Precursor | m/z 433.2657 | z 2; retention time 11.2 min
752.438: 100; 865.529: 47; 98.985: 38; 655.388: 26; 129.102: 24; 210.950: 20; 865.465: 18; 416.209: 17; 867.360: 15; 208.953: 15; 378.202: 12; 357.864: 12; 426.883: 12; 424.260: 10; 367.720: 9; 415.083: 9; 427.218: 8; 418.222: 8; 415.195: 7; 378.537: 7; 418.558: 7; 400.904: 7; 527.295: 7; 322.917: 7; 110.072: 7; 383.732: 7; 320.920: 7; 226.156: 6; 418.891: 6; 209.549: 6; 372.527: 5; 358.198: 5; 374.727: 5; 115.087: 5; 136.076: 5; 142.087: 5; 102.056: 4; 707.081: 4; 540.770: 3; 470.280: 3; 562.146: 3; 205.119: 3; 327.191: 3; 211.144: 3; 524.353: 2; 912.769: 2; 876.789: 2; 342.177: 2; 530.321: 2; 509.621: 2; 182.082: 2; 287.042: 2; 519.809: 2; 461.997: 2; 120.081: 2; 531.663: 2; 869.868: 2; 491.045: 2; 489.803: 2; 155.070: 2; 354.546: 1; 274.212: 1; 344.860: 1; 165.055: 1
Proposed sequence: LPKGKHSV
How sure: firm
Modifications: none
Elemental formula: C39H68N12O10
Monoisotopic mass: 864.5181 Da
Mass error: -1.5 ppm
Intensity explained: 39%
Cleavages seen: 6 of 7
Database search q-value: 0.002
Protein match: Poly [ADP-ribose] polymerase 1 (PARP1, P09874)
Taxon: Homo sapiens
Ions assigned:
H immonium 110.072
y2 205.119
b2 211.144
y3 342.177
y7-H2O^2+ 367.720
b7^2+ 374.727
prec-H2O^2+ 424.260
b5 524.353
y5 527.295
y6 655.388
y7 752.438
prec 865.529

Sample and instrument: The origin of the sample is Homo sapiens. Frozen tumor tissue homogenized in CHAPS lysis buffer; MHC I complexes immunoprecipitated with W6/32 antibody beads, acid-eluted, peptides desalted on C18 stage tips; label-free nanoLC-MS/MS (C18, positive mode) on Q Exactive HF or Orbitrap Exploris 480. Sample conditions: material: lung tumor tissue; clinical group: non-small cell lung carcinoma; extract: MHC class I immunoprecipitation (W6/32), eluted peptides. Digestion: none; peptides measured without protease treatment.